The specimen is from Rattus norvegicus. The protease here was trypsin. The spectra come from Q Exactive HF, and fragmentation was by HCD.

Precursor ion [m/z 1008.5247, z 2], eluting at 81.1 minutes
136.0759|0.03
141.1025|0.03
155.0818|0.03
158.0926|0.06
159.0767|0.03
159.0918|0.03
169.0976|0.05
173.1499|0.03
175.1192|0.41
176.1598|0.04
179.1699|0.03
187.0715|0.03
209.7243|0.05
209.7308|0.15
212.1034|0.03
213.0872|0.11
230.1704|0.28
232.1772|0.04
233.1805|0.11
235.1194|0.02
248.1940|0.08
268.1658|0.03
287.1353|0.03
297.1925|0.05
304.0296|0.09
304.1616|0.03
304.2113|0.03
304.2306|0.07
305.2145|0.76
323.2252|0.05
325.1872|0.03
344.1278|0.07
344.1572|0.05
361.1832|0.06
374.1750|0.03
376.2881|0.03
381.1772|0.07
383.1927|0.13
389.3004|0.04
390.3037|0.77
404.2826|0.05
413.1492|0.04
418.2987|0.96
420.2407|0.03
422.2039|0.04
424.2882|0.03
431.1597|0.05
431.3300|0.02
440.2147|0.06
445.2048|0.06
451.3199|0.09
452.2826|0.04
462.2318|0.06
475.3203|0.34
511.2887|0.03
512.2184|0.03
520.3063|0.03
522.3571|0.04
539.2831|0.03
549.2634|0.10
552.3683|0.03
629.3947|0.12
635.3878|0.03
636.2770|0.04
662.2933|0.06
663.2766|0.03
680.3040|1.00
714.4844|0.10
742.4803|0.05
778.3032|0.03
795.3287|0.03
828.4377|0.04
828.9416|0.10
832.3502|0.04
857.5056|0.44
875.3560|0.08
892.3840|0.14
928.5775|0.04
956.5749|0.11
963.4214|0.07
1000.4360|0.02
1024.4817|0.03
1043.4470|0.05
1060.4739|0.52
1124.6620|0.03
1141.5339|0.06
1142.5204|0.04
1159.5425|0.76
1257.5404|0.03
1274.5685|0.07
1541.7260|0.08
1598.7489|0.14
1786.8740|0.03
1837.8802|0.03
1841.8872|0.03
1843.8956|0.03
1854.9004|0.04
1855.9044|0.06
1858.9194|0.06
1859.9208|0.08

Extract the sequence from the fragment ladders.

The precursor is at m/z 1008.5247, its charge is 2+, and its neutral mass is 2015.035 Da.

The y-ion series, read from the C-terminus, with a start of 19.018 (water plus a proton):
y1 175.1192: +156.1014 = R
y2 304.1616: +129.0424 = E
y3 361.1832: +57.0216 = G
y4 462.2318: +101.0486 = T
y5 549.2634: +87.0316 = S
y6 680.3040: +131.0406 = M
y7 795.3287: +115.0247 = D
y8 892.3840: +97.0553 = P
y9 963.4214: +71.0374 = A
y10 1060.4739: +97.0525 = P
y11 1159.5425: +99.0686 = V
y12 1274.5685: +115.0260 = D
y 1541.7260: +267.1575 = a stretch that the mass alone does not identify
y 1598.7489: +57.0229 = G
Subtract the last y ion from the whole peptide (MH+): 417.29 = L/I with the terminal +304.21

b series, read from the N-terminus, starting from a proton (1.007):
b1 418.2987: +417.2914 = L/I with the terminal +304.21
b2 475.3203: +57.0216 = G
b4 629.3947: +154.0744 = a gap consistent with G + P
b5 742.4803: +113.0856 = L/I
b6 857.5056: +115.0253 = D
b7 956.5749: +99.0693 = V
b9 1124.6620: +168.0871 = a gap consistent with A + P

Sequence with mass gaps: [+304.2071]-LG[154.0744 Da]LDVPAPDMSTGER. I and L are not distinguished.

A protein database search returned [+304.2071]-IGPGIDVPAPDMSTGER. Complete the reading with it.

154.0744 = PG (calculated 154.074)
The whole peptide comes to 2015.032 Da, against 2015.035 measured.

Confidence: 0.99
Peaks accounted for: 141.1025 -> int PA-CO | 155.0818 -> int GP | 158.0926 -> y1-NH3 | 159.0767 -> int TG | 169.0976 -> int PA | 175.1192 -> y1 | 187.0715 -> int GE | 212.1034 -> int GPG | 213.0872 -> int PD | 268.1658 -> int PGI | 287.1353 -> y2-NH3 | 304.1616 -> y2 | 305.2145 -> cleaved tag | 325.1872 -> int GPGI | 344.1278 -> int PDM | 344.1572 -> y3-NH3 | 361.1832 -> y3 | 381.1772 -> int PAPD | 383.1927 -> int PGID | 390.3037 -> a1 | 418.2987 -> b1 | 431.1597 -> int PDMS | 445.2048 -> y4-NH3 | 462.2318 -> y4 | 475.3203 -> b2 | 512.2184 -> int PAPDM | 549.2634 -> y5 | 629.3947 -> b4 | 662.2933 -> y6-H2O | 663.2766 -> y6-NH3 | 680.3040 -> y6 | 714.4844 -> a5 | 742.4803 -> b5 | 778.3032 -> y7-NH3 | 795.3287 -> y7 | 857.5056 -> b6 | 875.3560 -> y8-NH3 | 892.3840 -> y8 | 928.5775 -> a7 | 956.5749 -> b7 | 963.4214 -> y9 | 1043.4470 -> y10-NH3 | 1060.4739 -> y10 | 1124.6620 -> b9 | 1141.5339 -> y11-H2O | 1142.5204 -> y11-NH3 | 1159.5425 -> y11 | 1257.5404 -> y12-NH3 | 1274.5685 -> y12 | 1541.7260 -> y15 | 1598.7489 -> y16